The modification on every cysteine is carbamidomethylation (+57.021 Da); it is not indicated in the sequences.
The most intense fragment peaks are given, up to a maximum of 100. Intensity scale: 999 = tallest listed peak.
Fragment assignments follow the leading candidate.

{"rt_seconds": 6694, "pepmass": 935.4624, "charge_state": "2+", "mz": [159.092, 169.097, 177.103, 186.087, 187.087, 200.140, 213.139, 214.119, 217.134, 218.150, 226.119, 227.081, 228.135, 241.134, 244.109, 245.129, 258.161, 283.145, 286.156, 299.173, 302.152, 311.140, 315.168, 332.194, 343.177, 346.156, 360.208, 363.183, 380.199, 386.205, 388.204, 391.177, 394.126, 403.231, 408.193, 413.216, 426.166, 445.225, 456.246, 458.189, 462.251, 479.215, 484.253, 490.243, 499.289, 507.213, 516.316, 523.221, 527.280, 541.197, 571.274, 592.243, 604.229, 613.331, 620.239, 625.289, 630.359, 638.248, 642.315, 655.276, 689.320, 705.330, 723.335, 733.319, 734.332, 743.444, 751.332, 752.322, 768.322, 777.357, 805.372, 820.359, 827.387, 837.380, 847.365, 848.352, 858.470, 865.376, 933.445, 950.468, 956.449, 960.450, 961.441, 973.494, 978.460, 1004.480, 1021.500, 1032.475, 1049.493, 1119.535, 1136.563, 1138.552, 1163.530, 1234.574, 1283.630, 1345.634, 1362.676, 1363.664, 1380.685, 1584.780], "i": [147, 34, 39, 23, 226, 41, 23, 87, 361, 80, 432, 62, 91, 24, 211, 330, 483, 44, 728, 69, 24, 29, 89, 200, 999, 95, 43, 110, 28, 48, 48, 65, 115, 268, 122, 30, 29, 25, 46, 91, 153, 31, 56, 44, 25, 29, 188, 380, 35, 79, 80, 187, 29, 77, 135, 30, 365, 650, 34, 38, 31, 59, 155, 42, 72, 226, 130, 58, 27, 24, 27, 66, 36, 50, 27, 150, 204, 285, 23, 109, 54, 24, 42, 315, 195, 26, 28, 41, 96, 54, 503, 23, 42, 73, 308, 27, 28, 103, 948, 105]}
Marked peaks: {"immonium W": 159.09, "int. AN": 186.09, "y2-18": 200.14, "int. FP-28": 217.13, "y2": 218.15, "int. IN": 228.14, "int. WG": 244.11, "int. FP": 245.13, "a2": 258.16, "int. FY-28": 283.15, "b2": 286.16, "int. NLA": 299.17, "int. GFP": 302.15, "int. FY": 311.14, "y3-17": 315.17, "y3": 332.19, "b3": 343.18, "y4-17": 386.21, "int. WGF": 391.18, "int. YDD": 394.13, "y4": 403.23, "int. PFY": 408.19, "int. NLAN": 413.22, "int. FYD": 426.17, "int. DINL": 456.25, "int. DDIN": 458.19, "a4": 462.25, "b4": 490.24, "y5-17": 499.29, "int. YDDI": 507.21, "y5": 516.32, "int. PFYD": 523.22, "int. FYDD": 541.20, "y6-17": 613.33, "y6": 630.36, "int. PFYDD": 638.25, "y11^2+": 642.32, "y7": 743.44, "int. PFYDDI": 751.33, "y8": 858.47, "y9": 973.49, "y10-17": 1119.54, "y10": 1136.56, "y11": 1283.63, "y12-18": 1362.68, "y12-17": 1363.66, "y12": 1380.69, "y14": 1584.78}
Shortlist:
#1 VWGFPFYDDINLANAK [99%]
Modified residues: none; Molecular formula: C90H124N20O24; Theoretical neutral mass: 1868.9097 Da; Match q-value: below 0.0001; Precursor neutral mass: 1868.910 Da; Order not shown by the fragments: V1-W2, A15-K16

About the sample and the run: Sample details: organism: Cuerna striata; material: spermatostyles (pooled from several males); extract: SDS-PAGE gel slice, in-gel tryptic digest; fraction: gel slice 4. Enzyme: trypsin. Measured on Orbitrap Fusion Lumos.